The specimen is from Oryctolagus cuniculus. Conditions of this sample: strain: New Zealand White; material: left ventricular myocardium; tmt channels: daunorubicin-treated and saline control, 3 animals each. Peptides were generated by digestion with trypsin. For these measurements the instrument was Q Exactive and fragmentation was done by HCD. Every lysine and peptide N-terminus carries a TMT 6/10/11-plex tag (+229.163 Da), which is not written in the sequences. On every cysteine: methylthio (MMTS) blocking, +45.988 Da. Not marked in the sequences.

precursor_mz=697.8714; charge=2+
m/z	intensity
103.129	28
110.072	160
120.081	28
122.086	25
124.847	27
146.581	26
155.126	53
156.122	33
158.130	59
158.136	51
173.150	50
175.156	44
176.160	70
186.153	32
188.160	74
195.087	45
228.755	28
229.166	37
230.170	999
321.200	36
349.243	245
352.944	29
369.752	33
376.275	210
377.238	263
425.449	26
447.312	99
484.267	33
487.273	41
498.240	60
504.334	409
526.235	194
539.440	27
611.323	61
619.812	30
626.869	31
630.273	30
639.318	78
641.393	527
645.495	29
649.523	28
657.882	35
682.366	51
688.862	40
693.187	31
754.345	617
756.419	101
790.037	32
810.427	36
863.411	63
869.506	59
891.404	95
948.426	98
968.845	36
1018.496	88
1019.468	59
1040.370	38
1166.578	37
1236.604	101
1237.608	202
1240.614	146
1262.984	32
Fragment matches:
  110.072 imm. H
  120.081 imm. F
  195.087 internal HG
  230.170 intact tag
  321.200 y4^2
  349.243 a1
  376.275 y1
  377.238 b1
  447.312 y2
  498.240 a2
  504.334 y3
  526.235 b2
  611.323 a3
  639.318 b3
  641.393 y4
  688.862 p-H2O^2
  754.345 b4
  756.419 y5
  863.411 a5
  869.506 y6
  891.404 b5
  948.426 b6
  1018.496 y7
  1019.468 b7
Leading candidate: FCLDHGAK, probability 0.99
Modified residues: only the fixed ones
Mass error: +2.2 ppm
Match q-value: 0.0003
Order not shown by the fragments: none